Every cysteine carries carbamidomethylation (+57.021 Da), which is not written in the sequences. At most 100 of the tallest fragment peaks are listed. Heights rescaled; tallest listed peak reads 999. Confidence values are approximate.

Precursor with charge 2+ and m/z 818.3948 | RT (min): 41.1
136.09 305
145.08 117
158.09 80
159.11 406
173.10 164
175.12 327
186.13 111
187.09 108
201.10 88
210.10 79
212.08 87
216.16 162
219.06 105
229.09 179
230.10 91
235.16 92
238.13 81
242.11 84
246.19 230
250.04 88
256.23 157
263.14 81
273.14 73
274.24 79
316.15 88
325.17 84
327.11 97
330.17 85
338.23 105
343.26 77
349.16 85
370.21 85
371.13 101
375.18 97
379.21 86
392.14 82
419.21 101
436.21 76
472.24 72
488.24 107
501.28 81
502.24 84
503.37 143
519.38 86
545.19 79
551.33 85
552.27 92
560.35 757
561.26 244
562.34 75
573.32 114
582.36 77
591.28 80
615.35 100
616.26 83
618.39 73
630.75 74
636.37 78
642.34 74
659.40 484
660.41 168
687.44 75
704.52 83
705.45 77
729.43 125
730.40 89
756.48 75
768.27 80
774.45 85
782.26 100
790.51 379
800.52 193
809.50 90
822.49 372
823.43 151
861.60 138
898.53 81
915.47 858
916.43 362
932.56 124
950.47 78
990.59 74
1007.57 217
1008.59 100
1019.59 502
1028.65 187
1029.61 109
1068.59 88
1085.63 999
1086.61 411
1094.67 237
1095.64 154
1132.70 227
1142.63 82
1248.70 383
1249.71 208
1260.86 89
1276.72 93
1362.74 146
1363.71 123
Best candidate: ATTNYGIVSNNYYR
Match confidence: confident
Modifications: none
Chemical formula: C72H106N20O24
Theoretical neutral mass: 1634.7689 Da
Mass error: +3.8 ppm
Cleavages seen: 11 of 13
Protein: EF-hand domain-containing family member C2 (Tb05.26K5.190, Q57ZX1)
Protein's organism: Trypanosoma brucei
Neutral mass: 1634.775 Da
Fragment annotation:
- 136.09: imm(Y)
- 145.08: a2
- 173.10: b2
- 175.12: y1
- 246.19: a3
- 256.23: b3-H2O
- 274.24: b3
- 338.23: y2
- 370.21: b4-H2O
- 371.13: b4-NH3
- 501.28: y3
- 551.33: b5
- 591.28: b6-NH3
- 615.35: y4
- 729.43: y5
- 809.50: prec-H2O^2
- 915.47: y7
- 916.43: y7 iso1
- 1028.65: y8
- 1029.61: y8 iso1
- 1068.59: y9-NH3
- 1085.63: y9
- 1086.61: y9 iso1
- 1248.70: y10
- 1249.71: y10 iso1
- 1362.74: y11
- 1363.71: y11 iso1

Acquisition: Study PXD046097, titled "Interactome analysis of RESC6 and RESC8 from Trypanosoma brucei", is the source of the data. This one is from Trypanosoma brucei. The study asks how the organizer protein RESC14 shapes protein interactions within the RNA editing substrate binding complex in Trypanosoma brucei mitochondria. RESC6 and RESC8 were TurboID-tagged in a RESC14 RNAi background, biotinylated mitochondrial proteins were pulled down with streptavidin, and the parental 29-13 cells served as the negative control. The protein sample was treated with trypsin for digestion. The fragmentation method was HCD, and the measurements were made on Orbitrap Fusion Lumos. Expect fragment mass errors of up to 0.5 m/z.